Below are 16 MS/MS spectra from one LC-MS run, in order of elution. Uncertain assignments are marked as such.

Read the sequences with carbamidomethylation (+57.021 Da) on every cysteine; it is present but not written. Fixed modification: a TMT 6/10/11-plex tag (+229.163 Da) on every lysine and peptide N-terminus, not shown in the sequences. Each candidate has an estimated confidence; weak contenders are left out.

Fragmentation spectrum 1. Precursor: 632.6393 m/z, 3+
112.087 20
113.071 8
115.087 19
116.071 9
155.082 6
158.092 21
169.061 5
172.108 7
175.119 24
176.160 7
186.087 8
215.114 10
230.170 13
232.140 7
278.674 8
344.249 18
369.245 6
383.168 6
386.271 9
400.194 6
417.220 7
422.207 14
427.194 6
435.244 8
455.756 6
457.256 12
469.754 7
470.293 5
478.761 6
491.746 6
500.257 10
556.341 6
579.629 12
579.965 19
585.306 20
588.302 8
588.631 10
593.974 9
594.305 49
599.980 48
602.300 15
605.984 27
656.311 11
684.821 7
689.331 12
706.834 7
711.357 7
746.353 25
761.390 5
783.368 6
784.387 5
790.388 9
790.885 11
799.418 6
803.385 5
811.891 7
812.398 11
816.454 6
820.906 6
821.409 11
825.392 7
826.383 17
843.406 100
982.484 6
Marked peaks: Imm-R-NH3 at 112.087; internal-PG at 155.082; y(1)-NH3 at 158.092; y(1) at 175.119; internal-GQ at 186.087; y(2)-NH3 at 215.114; tag ion at 230.170; y(2) at 232.140; b(3)-H3PO4(2+) at 278.674; b(1) at 386.271; y(4)-NH3 at 400.194; y(4) at 417.220; y(9)(2+) at 422.207; internal-PGSGQ at 427.194; b(2)-NH3 at 470.293; y(10)-NH3(2+) at 491.746; y(10)(2+) at 500.257; b(3)-H3PO4 at 556.341; prec-H3PO4(3+) at 599.980; y(6) at 602.300; y(13)-H3PO4(2+) at 656.311; y(7) at 689.331; y(14)-H3PO4(2+) at 706.834; y(8) at 746.353; b(5)-H3PO4 at 799.418; y(9)-H2O at 825.392; y(9)-NH3 at 826.383; y(9) at 843.406; y(10)-NH3 at 982.484
Assignment: RTS[+79.9663]NERPGSGQGQGR [good]; else RT[+79.9663]SNERPGSGQGQGR [speculative]
The site of the modification is ambiguous.
Measured neutral mass: 1894.896 Da

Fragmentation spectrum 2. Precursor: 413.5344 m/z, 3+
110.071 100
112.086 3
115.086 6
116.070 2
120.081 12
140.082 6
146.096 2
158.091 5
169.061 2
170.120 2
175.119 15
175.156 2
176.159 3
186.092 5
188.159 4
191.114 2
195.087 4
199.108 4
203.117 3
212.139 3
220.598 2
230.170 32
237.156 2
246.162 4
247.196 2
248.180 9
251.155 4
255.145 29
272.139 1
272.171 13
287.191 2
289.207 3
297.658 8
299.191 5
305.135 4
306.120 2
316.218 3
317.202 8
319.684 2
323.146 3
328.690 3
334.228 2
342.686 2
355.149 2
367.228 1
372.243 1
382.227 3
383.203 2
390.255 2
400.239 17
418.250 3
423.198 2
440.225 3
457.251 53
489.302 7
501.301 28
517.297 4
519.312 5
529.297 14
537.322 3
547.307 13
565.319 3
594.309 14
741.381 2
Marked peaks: Imm-H at 110.071; Imm-R-NH3 at 112.086; Imm-F at 120.081; y(1)-NH3 at 158.091; y(1) at 175.119; internal-HG at 195.087; tag ion at 230.170; y(2)-NH3 at 255.145; y(2) at 272.171; a(1) at 289.207; y(5)(2+) at 297.658; b(1) at 317.202; internal-HGQ at 323.146; b(4)-H3PO4(2+) at 342.686; y(3)-NH3 at 383.203; b(2)-H3PO4 at 400.239; y(4)-NH3 at 440.225; y(4) at 457.251; b(3)-H3PO4 at 547.307; y(5) at 594.309; y(6) at 741.381
Assignment: ST[+79.9663]FHGQPR [good]; else S[+79.9663]TFHGQPR [speculative]
The site of the modification is ambiguous.
Measured neutral mass: 1237.581 Da

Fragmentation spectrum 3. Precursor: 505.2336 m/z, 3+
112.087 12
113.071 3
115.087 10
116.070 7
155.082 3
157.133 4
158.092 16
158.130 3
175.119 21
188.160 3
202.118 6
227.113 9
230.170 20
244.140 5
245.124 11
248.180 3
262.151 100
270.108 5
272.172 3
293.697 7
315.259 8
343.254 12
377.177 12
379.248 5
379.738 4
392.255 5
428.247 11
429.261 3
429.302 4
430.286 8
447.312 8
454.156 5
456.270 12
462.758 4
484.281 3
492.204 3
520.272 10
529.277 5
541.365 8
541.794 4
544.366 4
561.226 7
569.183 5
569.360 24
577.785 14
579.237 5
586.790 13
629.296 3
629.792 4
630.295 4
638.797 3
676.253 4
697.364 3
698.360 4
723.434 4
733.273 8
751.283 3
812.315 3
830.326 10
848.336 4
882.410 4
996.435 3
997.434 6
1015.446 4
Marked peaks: Imm-R-NH3 at 112.087; internal-PG at 155.082; y(1)-NH3 at 158.092; y(1) at 175.119; tag ion at 230.170; y(2)-H2O at 244.140; y(2)-NH3 at 245.124; y(2) at 262.151; internal-PGD at 270.108; b(3)(2+) at 293.697; a(1) at 315.259; b(1) at 343.254; y(3) at 377.177; b(6)(2+) at 428.247; b(2) at 430.286; b(7)-H3PO4(2+) at 462.758; y(4) at 492.204; b(8)-H3PO4(2+) at 520.272; y(5)-H3PO4 at 561.226; b(3)-NH3 at 569.360; b(9)-H3PO4(2+) at 577.785; y(6)-H3PO4 at 676.253; b(5)-NH3 at 723.434; y(7)-H3PO4 at 733.273; y(8)-H3PO4 at 830.326
Assignment: ISRPGDS[+79.9663]DDSR [firm]
Measured neutral mass: 1512.679 Da

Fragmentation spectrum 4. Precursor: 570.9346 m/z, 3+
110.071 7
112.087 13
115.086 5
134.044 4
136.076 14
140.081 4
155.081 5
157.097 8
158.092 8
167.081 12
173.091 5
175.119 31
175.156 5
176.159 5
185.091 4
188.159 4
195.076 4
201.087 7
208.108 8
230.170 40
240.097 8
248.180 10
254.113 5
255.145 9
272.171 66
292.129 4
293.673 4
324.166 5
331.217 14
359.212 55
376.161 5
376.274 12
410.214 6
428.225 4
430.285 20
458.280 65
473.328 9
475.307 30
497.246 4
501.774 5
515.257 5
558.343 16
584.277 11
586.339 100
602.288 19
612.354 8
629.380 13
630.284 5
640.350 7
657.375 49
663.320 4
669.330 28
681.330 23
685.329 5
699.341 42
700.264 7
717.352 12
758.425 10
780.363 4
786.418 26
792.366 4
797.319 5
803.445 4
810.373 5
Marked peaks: Imm-R-NH3 at 112.087; internal-PS-CO at 157.097; y(1)-NH3 at 158.092; internal-PS-H2O at 167.081; internal-AE-CO at 173.091; y(1) at 175.119; internal-PS at 185.091; internal-AE at 201.087; tag ion at 230.170; y(2)-NH3 at 255.145; y(2) at 272.171; a(1) at 331.217; b(1) at 359.212; y(4)-H3PO4 at 428.225; a(2) at 430.285; b(2) at 458.280; y(5)-H3PO4 at 515.257; a(3) at 558.343; b(3) at 586.339; y(6)-H3PO4 at 602.288; a(4) at 629.380; b(4)-NH3 at 640.350; b(4) at 657.375; y(7)-H3PO4 at 699.341; y(6) at 700.264; a(5) at 758.425; b(5) at 786.418; y(7) at 797.319
Assignment: EVQAEQPSSSS[+79.9663]PR [good]; else EVQAEQPSSS[+79.9663]SPR [speculative]
The site of the modification is ambiguous.
Measured neutral mass: 1709.782 Da

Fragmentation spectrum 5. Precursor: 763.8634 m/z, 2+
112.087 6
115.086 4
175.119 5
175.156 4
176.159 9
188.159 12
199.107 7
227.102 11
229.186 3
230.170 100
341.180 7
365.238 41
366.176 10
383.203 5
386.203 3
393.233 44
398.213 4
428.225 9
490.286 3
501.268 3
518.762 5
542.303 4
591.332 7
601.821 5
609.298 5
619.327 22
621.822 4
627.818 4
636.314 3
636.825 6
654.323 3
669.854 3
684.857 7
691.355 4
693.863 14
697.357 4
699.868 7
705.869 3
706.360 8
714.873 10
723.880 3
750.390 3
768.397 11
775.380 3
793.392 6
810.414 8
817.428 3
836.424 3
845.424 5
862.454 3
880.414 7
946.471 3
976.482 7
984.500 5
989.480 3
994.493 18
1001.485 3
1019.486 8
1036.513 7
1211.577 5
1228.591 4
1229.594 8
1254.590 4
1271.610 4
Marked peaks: Imm-R-NH3 at 112.087; y(1) at 175.119; tag ion at 230.170; a(1) at 365.238; internal-PER at 383.203; b(1) at 393.233; y(4)-H3PO4 at 428.225; b(2) at 490.286; b(6)(2+) at 501.268; y(9)-H3PO4(2+) at 518.762; a(3) at 591.332; internal-PEPER at 609.298; b(3) at 619.327; b(9)-H3PO4(2+) at 627.818; prec-H3PO4(2+) at 714.873; y(7)-H3PO4 at 810.414; a(5) at 817.428; b(5) at 845.424; b(6)-NH3 at 984.500; y(9)-H3PO4 at 1036.513
Assignment: YPEPERPSS[+79.9663]R [tentative]; else YPEPERPS[+79.9663]SR [speculative]
The site of the modification is ambiguous.
Measured neutral mass: 1525.712 Da

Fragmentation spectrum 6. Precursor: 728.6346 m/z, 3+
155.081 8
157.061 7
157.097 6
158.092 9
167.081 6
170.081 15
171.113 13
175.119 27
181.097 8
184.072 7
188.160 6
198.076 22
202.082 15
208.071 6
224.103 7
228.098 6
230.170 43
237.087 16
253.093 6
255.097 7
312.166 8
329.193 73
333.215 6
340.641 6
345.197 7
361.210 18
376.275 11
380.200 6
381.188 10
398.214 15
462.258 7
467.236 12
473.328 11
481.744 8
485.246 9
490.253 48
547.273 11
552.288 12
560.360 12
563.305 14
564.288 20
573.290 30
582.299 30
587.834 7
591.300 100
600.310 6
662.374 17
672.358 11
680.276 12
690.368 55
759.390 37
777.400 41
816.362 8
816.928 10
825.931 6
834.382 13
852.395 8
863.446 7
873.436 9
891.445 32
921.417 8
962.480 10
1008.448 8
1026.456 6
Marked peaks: internal-PG at 155.081; y(1)-NH3 at 158.092; y(1) at 175.119; internal-SN-H2O at 184.072; internal-SN at 202.082; tag ion at 230.170; y(3)-NH3 at 312.166; y(3) at 329.193; a(1) at 333.215; y(6)(2+) at 340.641; b(1) at 361.210; y(4)-H3PO4 at 398.214; a(2) at 462.258; y(5)-H3PO4 at 485.246; b(2) at 490.253; a(3) at 563.305; b(3)-H2O at 573.290; y(6)-H3PO4 at 582.299; b(3) at 591.300; a(4) at 662.374; b(4)-H2O at 672.358; y(6) at 680.276; b(4) at 690.368; b(5)-H2O at 759.390; b(5) at 777.400; a(6) at 863.446; b(6)-H2O at 873.436; b(6) at 891.445; b(7) at 962.480
Assignment: METVSNASSS[+79.9663]SNPSS[+79.9663]PGR [speculative]; else METVSNASSSS[+79.9663]NPSS[+79.9663]PGR [speculative]; else METVSNASS[+79.9663]SSNPSS[+79.9663]PGR [speculative]; else METVSNAS[+79.9663]SSSNPSS[+79.9663]PGR [speculative]
The site of the modification is ambiguous.
Measured neutral mass: 2182.882 Da

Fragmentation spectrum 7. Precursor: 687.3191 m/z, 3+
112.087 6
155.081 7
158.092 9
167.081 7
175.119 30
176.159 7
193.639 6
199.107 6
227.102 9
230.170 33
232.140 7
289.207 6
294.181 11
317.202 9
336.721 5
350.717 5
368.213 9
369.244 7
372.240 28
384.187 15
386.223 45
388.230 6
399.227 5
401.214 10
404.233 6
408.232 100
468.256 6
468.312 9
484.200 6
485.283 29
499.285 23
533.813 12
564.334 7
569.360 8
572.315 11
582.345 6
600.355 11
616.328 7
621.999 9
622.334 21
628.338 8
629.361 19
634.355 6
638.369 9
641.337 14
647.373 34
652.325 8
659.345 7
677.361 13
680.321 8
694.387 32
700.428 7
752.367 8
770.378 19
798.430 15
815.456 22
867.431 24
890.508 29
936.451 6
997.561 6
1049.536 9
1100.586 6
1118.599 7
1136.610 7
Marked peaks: Imm-R-NH3 at 112.087; internal-PG at 155.081; y(1)-NH3 at 158.092; y(1) at 175.119; b(1)(2+) at 193.639; internal-PE-CO at 199.107; internal-PE at 227.102; tag ion at 230.170; y(2) at 232.140; b(4)(2+) at 350.717; y(4) at 388.230; b(5)-H2O(2+) at 399.227; b(5)(2+) at 408.232; y(5)-NH3 at 468.256; b(2)-NH3 at 468.312; y(5) at 485.283; b(7)-H3PO4(2+) at 499.285; b(3)-NH3 at 569.360; y(6) at 572.315; y(7)-H3PO4 at 641.337; b(4) at 700.428; y(8)-H3PO4 at 770.378; b(5)-NH3 at 798.430; b(5) at 815.456; y(9)-H3PO4 at 867.431; b(7)-H3PO4 at 997.561
Assignment: RVTNDIS[+79.9663]PES[+79.9663]SPGVGR [fair]; else RVTNDIS[+79.9663]PESS[+79.9663]PGVGR [speculative]
The site of the modification is ambiguous.
Measured neutral mass: 2058.935 Da

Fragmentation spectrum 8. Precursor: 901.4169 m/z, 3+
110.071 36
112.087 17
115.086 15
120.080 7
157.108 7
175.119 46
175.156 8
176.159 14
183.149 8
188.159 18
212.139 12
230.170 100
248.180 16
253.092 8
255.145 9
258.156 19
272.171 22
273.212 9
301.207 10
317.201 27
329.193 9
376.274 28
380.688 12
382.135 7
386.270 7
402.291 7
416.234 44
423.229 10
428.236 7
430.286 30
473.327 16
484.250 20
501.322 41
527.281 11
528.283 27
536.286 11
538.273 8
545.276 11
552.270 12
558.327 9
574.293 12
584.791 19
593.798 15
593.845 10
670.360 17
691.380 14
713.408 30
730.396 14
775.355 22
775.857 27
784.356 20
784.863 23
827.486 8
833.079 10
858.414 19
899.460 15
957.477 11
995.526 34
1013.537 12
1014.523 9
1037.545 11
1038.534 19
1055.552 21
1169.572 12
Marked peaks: Imm-H at 110.071; Imm-R-NH3 at 112.087; y(1)-H2O at 157.108; y(1) at 175.119; tag ion at 230.170; y(2)-NH3 at 255.145; y(4)(2+) at 258.156; y(2) at 272.171; b(1) at 317.201; internal-DEH at 382.135; a(2) at 402.291; b(2) at 430.286; a(3) at 473.327; b(3) at 501.322; b(8)-H3PO4(2+) at 527.281; y(9)(2+) at 528.283; b(9)-H3PO4(2+) at 584.791; b(5) at 713.408; y(6) at 730.396; b(12)-H3PO4(2+) at 775.355; b(12)-H3PO4(2+)+i at 775.857; y(9)-H2O at 1037.545; y(9)-NH3 at 1038.534; y(9) at 1055.552
Assignment: SLAPDRS[+79.9663]DDEHDPLDNTSRPR [firm]
Measured neutral mass: 2701.229 Da

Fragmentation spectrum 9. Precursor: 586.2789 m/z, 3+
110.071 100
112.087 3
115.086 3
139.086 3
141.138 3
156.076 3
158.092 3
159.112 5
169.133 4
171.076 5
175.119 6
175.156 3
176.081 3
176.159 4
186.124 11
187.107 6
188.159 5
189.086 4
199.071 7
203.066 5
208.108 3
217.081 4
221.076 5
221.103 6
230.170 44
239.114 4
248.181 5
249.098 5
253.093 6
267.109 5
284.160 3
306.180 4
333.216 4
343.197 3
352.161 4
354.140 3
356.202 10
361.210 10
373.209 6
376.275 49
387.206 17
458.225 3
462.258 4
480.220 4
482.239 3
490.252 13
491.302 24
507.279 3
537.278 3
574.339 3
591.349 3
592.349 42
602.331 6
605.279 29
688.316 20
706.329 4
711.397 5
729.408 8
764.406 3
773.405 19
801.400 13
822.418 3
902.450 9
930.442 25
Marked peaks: Imm-H at 110.071; internal-TD-CO at 189.086; internal-TD-H2O at 199.071; internal-TD at 217.081; internal-HT-H2O at 221.103; tag ion at 230.170; internal-HT at 239.114; internal-EH-H2O at 249.098; internal-EH at 267.109; a(1) at 333.216; internal-HTD at 354.140; y(4)-H2O(2+) at 356.202; b(1) at 361.210; y(1) at 376.275; a(2) at 462.258; b(2) at 490.252; y(2) at 491.302; y(3)-H2O at 574.339; y(3) at 592.349; b(3) at 605.279; b(4)-H3PO4 at 688.316; y(4)-H2O at 711.397; y(4) at 729.408; b(5)-H3PO4 at 801.400; b(6)-H3PO4 at 930.442
Assignment: MEDT[+79.9663]LEHTDK [firm]
Measured neutral mass: 1755.815 Da

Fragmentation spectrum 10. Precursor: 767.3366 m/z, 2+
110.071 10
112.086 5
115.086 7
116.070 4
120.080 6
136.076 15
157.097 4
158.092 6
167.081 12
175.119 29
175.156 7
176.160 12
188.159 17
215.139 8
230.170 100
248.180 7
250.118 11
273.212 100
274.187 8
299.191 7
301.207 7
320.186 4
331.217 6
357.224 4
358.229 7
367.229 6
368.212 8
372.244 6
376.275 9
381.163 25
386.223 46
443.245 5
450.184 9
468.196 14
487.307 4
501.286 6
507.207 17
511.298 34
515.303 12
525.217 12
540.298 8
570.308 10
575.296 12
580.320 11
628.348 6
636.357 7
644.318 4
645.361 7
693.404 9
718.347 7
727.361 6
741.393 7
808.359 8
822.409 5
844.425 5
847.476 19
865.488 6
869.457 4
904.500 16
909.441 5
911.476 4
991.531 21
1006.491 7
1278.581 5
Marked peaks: Imm-R-NH3 at 112.086; y(1)-NH3 at 158.092; y(1) at 175.119; tag ion at 230.170; y(2) at 274.187; y(3)-CH4SO at 357.224; y(5)-CH4SO at 511.298; y(5) at 575.296; y(6)-H3PO4 at 644.318; prec-H3PO4(2+) at 718.347
Assignment: DSVTCS[+79.9663]PGM[+15.9949]VR [fair]; else DSVT[+79.9663]CSPGM[+15.9949]VR [speculative]; else DS[+79.9663]VTCSPGM[+15.9949]VR [speculative]
The site of the modification is ambiguous.
Measured neutral mass: 1532.659 Da

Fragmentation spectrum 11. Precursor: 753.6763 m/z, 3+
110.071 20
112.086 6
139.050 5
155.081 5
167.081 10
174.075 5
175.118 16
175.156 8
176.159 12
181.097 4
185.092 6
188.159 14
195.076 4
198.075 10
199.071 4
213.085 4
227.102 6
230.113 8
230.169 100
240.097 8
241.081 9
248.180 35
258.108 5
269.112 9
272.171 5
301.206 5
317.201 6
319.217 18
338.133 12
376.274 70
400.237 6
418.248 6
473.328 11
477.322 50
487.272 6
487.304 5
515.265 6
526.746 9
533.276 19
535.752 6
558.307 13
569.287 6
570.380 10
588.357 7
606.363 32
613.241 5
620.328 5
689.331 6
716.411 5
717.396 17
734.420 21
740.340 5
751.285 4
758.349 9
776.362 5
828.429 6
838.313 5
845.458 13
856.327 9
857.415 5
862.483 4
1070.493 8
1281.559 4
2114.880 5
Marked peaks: tag ion at 230.169; b(1) at 317.201; y(1) at 376.274; b(2)-H2O at 400.237; b(2) at 418.248; y(2) at 477.322; b(3)-H2O at 515.265; b(3) at 533.276; y(3)-H2O at 588.357; y(3) at 606.363; b(5)-H3PO4 at 689.331; y(4)-H2O at 716.411; y(4)-NH3 at 717.396; y(4) at 734.420; b(6)-H3PO4 at 776.362; y(5)-NH3 at 845.458; b(6)-H2O at 856.327; y(5) at 862.483
Assignment: STDS[+79.9663]SSVS[+79.9663]GSLQQETK [speculative]; else STDSS[+79.9663]SVS[+79.9663]GSLQQETK [speculative]; else STDS[+79.9663]SSVSGS[+79.9663]LQQETK [speculative]; else STDSS[+79.9663]SVSGS[+79.9663]LQQETK [speculative]
The site of the modification is ambiguous.
Measured neutral mass: 2258.007 Da

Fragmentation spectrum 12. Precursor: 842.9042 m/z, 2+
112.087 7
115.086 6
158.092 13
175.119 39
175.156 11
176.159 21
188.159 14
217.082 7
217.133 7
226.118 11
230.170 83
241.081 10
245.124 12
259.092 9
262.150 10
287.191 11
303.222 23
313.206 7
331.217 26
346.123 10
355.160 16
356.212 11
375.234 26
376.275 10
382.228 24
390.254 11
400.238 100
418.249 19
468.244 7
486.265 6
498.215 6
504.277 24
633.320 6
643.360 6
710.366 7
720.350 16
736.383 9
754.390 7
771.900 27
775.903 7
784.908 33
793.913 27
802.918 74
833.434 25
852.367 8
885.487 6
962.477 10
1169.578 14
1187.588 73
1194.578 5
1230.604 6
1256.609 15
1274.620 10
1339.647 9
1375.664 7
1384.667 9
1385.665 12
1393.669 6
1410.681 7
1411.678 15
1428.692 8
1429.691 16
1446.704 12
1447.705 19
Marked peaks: Imm-R-NH3 at 112.087; y(1)-NH3 at 158.092; y(1) at 175.119; internal-SE at 217.082; internal-PQ at 226.118; tag ion at 230.170; internal-EE-H2O at 241.081; y(2)-NH3 at 245.124; internal-EE at 259.092; y(2) at 262.150; a(1) at 303.222; b(1) at 331.217; internal-SEE at 346.123; internal-PQE at 355.160; y(3) at 375.234; b(2)-H3PO4 at 400.238; internal-PQEL at 468.244; y(4)-H2O at 486.265; b(2) at 498.215; y(4) at 504.277; y(5) at 633.320; y(6) at 720.350; b(5)-H3PO4 at 754.390; prec-H3PO4(2+) at 793.913; y(7) at 833.434; b(5) at 852.367; y(8) at 962.477; y(10)-H2O at 1169.578; y(10) at 1187.588; y(11)-H3PO4 at 1256.609
Assignment: TS[+79.9663]PQELSEELSR [firm]
Measured neutral mass: 1683.794 Da

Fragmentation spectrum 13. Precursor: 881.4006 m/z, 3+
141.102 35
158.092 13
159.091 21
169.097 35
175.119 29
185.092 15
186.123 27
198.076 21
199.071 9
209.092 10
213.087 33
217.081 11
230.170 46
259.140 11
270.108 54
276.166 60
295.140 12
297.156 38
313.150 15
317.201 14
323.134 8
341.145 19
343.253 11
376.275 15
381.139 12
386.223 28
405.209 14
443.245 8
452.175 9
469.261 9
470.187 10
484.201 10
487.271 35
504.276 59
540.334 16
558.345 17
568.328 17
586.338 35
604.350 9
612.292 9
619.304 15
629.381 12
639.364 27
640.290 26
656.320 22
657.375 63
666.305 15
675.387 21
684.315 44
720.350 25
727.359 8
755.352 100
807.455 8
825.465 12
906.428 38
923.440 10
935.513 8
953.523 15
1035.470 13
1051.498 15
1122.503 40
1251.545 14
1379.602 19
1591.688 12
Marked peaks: internal-AP-CO at 141.102; y(1)-NH3 at 158.092; Imm-W at 159.091; internal-AP at 169.097; y(1) at 175.119; internal-PD-CO at 185.092; internal-ES-H2O at 199.071; internal-PD at 213.087; internal-ES at 217.081; tag ion at 230.170; y(2)-NH3 at 259.140; internal-PDG at 270.108; y(2) at 276.166; internal-PAQ at 297.156; b(1) at 317.201; internal-QPD at 341.145; b(2)-H3PO4 at 386.223; y(3) at 405.209; internal-PDGAE at 470.187; b(2) at 484.201; b(3)-H3PO4 at 487.271; y(4) at 504.276; b(4)-H3PO4 at 586.338; y(5) at 619.304; a(4) at 656.320; b(5)-H3PO4 at 657.375; b(4)-H2O at 666.305; b(4) at 684.315; y(6) at 720.350; a(5) at 727.359; b(5) at 755.352; b(7)-H3PO4 at 825.465; y(7) at 906.428; b(7) at 923.440; b(8)-H3PO4 at 953.523; y(8) at 1035.470; b(8) at 1051.498; y(9) at 1122.503; y(10) at 1251.545; y(12) at 1379.602; y(14) at 1591.688
Assignment: SS[+79.9663]TVAPAQPDGAESEWTDVETR [good]
Measured neutral mass: 2641.180 Da

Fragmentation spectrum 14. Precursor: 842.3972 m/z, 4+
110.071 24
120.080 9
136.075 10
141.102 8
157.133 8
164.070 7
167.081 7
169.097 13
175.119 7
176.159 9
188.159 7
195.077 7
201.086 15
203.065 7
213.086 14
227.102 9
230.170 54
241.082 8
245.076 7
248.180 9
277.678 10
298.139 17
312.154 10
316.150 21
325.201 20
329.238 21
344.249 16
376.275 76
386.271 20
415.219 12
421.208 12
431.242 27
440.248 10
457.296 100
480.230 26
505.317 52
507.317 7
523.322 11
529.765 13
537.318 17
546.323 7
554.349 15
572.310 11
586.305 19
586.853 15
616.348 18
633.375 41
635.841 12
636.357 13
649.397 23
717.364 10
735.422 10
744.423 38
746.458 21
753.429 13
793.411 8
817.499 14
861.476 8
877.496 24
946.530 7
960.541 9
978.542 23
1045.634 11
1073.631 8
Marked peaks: tag ion at 230.170; internal-PAE at 298.139; b(1) at 329.238; y(1) at 376.275; internal-PPPE at 421.208; b(2) at 457.296; y(2) at 505.317; b(3)-NH3 at 537.318; b(3) at 554.349; y(3)-NH3 at 616.348; y(3) at 633.375; y(4) at 746.458; y(5) at 817.499; b(6) at 877.496; y(6) at 946.530; b(7)-H2O at 960.541; b(7) at 978.542
Assignment: VQPPPETPAEEEM[+15.9949]ETET[+79.9663]EAEALQEK [tentative]; else VQPPPETPAEEEM[+15.9949]ET[+79.9663]ETEAEALQEK [speculative]; else VQPPPET[+79.9663]PAEEEM[+15.9949]ETETEAEALQEK [speculative]
The site of the modification is ambiguous.
Measured neutral mass: 3365.560 Da

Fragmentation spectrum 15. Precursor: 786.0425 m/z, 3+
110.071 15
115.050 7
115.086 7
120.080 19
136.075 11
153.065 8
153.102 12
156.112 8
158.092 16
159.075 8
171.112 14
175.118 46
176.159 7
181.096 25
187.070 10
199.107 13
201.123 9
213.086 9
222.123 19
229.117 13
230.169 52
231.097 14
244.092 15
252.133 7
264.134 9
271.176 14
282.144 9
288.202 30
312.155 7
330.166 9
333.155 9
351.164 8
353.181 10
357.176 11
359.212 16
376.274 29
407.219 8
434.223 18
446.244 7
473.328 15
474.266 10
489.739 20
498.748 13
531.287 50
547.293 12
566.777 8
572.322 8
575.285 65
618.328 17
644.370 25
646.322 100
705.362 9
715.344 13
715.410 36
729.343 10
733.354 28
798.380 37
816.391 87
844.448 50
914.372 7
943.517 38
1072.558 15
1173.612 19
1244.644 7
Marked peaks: internal-GG at 115.050; y(1)-NH3 at 158.092; internal-AS at 159.075; internal-LG at 171.112; y(1) at 175.118; internal-PT-H2O at 181.096; internal-GE at 187.070; internal-PT at 199.107; internal-EV-CO at 201.123; internal-TE-H2O at 213.086; internal-EV at 229.117; tag ion at 230.169; internal-TE at 231.097; internal-GGE at 244.092; y(2)-NH3 at 271.176; y(2) at 288.202; internal-TEV-H2O at 312.155; internal-TEV at 330.166; internal-LGGE at 357.176; b(1) at 359.212; b(2) at 446.244; y(4) at 474.266; y(5) at 531.287; a(3) at 547.293; b(3) at 575.285; a(4) at 618.328; y(6) at 644.370; b(4) at 646.322; a(5) at 705.362; b(5)-H2O at 715.344; y(7) at 715.410; b(5) at 733.354; b(6)-H3PO4 at 816.391; y(8) at 844.448; b(6) at 914.372; y(9) at 943.517; y(10) at 1072.558; y(11) at 1173.612; y(12) at 1244.644
Assignment: ESEAST[+79.9663]PTATEVEALGGELR [good]
Measured neutral mass: 2355.106 Da

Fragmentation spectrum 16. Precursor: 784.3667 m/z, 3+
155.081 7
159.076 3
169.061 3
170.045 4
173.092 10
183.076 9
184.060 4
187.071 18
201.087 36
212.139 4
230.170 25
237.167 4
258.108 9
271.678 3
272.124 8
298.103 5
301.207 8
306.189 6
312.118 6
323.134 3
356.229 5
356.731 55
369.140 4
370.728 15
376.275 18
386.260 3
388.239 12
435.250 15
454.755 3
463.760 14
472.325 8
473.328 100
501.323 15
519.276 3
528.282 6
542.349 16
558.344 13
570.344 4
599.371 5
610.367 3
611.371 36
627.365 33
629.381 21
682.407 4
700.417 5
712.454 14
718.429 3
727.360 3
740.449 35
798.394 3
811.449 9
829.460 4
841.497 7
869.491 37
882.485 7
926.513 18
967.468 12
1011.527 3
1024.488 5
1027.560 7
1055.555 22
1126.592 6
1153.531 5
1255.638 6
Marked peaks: internal-AS at 159.076; internal-EG-H2O at 169.061; internal-EA-CO at 173.092; internal-EA-H2O at 183.076; internal-EG at 187.071; internal-EA at 201.087; tag ion at 230.170; y(2)(2+) at 237.167; internal-GEA at 258.108; y(3)-H3PO4(2+) at 271.678; internal-AEA at 272.124; b(1) at 301.207; y(1) at 376.275; b(2) at 388.239; y(2) at 473.328; b(3) at 501.323; y(3)-H3PO4 at 542.349; b(4) at 558.344; b(5)-H3PO4 at 627.365; y(4)-H3PO4 at 629.381; y(5)-H3PO4 at 700.417; y(4) at 727.360; b(6)-H3PO4 at 740.449; y(5) at 798.394; y(6)-H3PO4 at 829.460; b(7)-H3PO4 at 869.491; b(8)-H3PO4 at 926.513; b(7) at 967.468; b(8) at 1024.488; b(9)-H3PO4 at 1055.555; b(10)-H3PO4 at 1126.592; b(9) at 1153.531; b(11)-H3PO4 at 1255.638
Assignment: ASLGS[+79.9663]LEGEAEAEASS[+79.9663]PK [firm]
Measured neutral mass: 2350.078 Da

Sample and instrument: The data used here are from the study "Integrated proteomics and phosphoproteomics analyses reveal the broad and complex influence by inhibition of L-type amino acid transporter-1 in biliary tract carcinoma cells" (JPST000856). Sampled organism(s): Homo sapiens. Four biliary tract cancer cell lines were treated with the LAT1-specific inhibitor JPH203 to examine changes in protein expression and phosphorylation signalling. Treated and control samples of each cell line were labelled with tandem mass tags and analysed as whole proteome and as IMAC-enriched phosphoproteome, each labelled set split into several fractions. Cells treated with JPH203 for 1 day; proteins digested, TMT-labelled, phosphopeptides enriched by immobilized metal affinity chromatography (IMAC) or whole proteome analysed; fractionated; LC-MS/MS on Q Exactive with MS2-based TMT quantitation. Sample details: strain: KKU-213; material: biliary tract cancer cells; extract: IMAC phosphopeptide enrichment. Cleaved with trypsin. What were the spectra measured on? Q Exactive.